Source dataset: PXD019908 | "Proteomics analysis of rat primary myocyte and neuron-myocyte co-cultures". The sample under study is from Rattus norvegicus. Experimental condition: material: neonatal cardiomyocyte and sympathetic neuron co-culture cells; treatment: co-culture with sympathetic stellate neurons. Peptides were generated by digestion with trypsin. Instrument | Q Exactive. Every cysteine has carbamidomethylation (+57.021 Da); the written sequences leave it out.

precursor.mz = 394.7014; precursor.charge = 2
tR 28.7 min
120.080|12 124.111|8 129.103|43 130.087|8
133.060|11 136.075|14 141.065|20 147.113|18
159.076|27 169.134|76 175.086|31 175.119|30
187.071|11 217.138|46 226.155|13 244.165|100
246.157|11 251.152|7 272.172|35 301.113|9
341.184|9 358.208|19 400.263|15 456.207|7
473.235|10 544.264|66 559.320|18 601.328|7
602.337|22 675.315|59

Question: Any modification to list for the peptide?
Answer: No, nothing to report.

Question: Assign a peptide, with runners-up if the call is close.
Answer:
1. IMADNPK - 0.99

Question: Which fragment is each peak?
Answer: 129.103 y1-H2O, 130.087 y1-NH3, 147.113 y1, 159.076 int AD-CO, 187.071 int AD, 217.138 a2, 226.155 y2-H2O, 244.165 y2, 301.113 int ADN, 341.184 y3-NH3, 358.208 y3, 456.207 y4-NH3, 473.235 y4, 544.264 y5, 675.315 y6

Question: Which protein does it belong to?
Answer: Enoyl-CoA delta isomerase 1, mitochondrial (Eci1, A0A8I6AJI3), residues 152 to 158.

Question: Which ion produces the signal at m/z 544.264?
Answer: m/z 544.264 is identified as y5, representing the last 5 residues (ADNPK), charge 1+.